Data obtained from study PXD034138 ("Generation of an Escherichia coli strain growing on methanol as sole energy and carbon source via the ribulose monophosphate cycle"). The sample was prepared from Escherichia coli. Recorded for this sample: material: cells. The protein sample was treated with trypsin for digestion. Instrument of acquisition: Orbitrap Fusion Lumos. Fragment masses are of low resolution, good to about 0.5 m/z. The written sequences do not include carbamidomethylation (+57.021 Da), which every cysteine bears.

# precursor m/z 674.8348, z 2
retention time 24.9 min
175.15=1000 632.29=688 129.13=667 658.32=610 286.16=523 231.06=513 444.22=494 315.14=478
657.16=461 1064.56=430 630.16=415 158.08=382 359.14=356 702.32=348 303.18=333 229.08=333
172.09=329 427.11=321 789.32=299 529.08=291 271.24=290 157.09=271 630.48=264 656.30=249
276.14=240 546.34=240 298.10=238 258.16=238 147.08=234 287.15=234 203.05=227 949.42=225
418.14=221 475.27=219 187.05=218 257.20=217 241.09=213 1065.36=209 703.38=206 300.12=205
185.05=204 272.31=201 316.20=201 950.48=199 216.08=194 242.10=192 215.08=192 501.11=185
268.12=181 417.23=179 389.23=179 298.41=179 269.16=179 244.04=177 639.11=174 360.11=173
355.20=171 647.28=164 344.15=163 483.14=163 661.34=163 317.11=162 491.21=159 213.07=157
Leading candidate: [+43.0058]-GALDCSGVKDRK
Probability correct: 0.75
Also possible: anything else (0.25)
Labelled peaks:
y1-H2O	129.13
y9	1064.56
y6	702.32
y2	303.18
b2	172.09
y7	789.32
y4	546.34
y1	147.08
y8	949.42
y3	418.14
y8^2	475.27
a3	257.20
y6 isotope	703.38
b6	647.28